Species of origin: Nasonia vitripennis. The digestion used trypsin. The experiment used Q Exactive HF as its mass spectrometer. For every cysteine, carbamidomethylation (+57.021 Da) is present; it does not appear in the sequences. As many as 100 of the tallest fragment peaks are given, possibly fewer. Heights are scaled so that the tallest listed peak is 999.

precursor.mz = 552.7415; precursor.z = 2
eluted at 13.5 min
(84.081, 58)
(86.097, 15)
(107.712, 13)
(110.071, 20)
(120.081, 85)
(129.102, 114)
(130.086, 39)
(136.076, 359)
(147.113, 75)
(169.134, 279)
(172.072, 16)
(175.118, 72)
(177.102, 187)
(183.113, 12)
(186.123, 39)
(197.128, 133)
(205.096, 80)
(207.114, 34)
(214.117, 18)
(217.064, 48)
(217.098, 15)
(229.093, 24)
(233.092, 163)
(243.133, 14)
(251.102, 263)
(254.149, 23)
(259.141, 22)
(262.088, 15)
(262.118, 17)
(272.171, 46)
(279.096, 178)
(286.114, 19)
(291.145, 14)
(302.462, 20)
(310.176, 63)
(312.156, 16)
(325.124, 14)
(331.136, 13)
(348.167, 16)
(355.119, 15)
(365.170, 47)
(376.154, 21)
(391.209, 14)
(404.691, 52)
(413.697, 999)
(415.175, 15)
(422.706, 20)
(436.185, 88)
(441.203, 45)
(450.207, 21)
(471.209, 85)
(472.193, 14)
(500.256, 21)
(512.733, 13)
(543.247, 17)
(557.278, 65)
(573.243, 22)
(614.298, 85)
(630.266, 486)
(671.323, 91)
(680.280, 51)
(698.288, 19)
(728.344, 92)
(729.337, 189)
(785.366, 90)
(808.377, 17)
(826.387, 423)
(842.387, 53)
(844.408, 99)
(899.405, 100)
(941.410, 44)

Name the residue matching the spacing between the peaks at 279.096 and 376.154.
Spacing 97.058 -> proline (P), residue mass 97.053.

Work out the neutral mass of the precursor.
M = (m/z − 1.00728) × 2 = 1103.468 Da.

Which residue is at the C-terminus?
Lysine, K.

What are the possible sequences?
1) YDPVGHCEK (99%)

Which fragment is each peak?
84.081 -> imm K-NH3; 110.071 -> imm H; 129.102 -> y1-H2O; 130.086 -> y1-NH3; 136.076 -> imm Y; 147.113 -> y1; 169.134 -> internal PV-CO; 197.128 -> internal PV; 251.102 -> a2; 254.149 -> internal PVG; 279.096 -> b2; 312.156 -> internal DPV; 355.119 -> internal GHC; 365.170 -> y6(2+); 376.154 -> b3; 391.209 -> internal PVGH; 404.691 -> y7-H2O(2+); 413.697 -> y7(2+); 436.185 -> y3; 471.209 -> y8(2+); 573.243 -> y4; 630.266 -> y5; 680.280 -> internal PVGHCE; 729.337 -> y6; 808.377 -> y7-H2O; 826.387 -> y7; 941.410 -> y8

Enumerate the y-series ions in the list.
y1, y3, y4, y5, y6, y7 and y8.

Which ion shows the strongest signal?
m/z 413.697 is due to y7(2+), that is, the last 7 residues (PVGHCEK), charge 2+.

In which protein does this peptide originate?
Proteasome subunit beta type-1 (100121041, A0A7M7GFD8), residues 147 to 155.

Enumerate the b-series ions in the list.
b2 and b3.